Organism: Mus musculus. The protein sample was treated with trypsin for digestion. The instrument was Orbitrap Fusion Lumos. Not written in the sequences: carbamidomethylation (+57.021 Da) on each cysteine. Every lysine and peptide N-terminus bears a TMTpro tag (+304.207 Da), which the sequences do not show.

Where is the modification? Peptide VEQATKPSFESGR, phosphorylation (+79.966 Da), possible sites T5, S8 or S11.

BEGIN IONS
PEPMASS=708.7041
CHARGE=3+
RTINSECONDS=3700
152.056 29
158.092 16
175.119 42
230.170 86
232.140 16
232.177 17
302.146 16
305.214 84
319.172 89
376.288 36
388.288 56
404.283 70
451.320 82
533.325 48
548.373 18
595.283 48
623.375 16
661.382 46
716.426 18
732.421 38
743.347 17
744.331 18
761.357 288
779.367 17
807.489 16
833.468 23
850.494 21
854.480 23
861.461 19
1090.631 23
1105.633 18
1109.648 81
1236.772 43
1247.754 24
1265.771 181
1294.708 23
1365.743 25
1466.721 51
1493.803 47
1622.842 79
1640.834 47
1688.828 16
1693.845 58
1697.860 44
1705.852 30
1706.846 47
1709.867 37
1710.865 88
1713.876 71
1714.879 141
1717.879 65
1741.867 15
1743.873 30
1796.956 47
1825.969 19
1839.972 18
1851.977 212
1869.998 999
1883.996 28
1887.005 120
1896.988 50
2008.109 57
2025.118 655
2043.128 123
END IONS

A fit to b5 at 833.468 and b6 at 1265.771 is obtained with S8 and not with T5. With the modification on S8 there is a fit to y3 at 319.172 and y5 at 595.283; with it on S11 there is not. The site of modification is S8; the peptide is VEQATKPS[+79.9663]FESGR.

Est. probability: 0.98
Fragment ions: y1-NH3 (158.092) | y1 (175.119) | y2 (232.140) | y3-NH3 (302.146) | whole tag (305.214) | y3 (319.172) | a1 (376.288) | b1 (404.283) | b2 (533.325) | y5 (595.283) | b3 (661.382) | b8-H3PO4 2+ (716.426) | b4 (732.421) | y7-H3PO4 (761.357) | b5 (833.468) | b10-H3PO4 2+ (854.480) | b6-H2O (1247.754) | b6 (1265.771) | y9-H3PO4 (1294.708) | y10-H3PO4 (1365.743) | y11-H3PO4 (1493.803) | y12-H3PO4 (1622.842)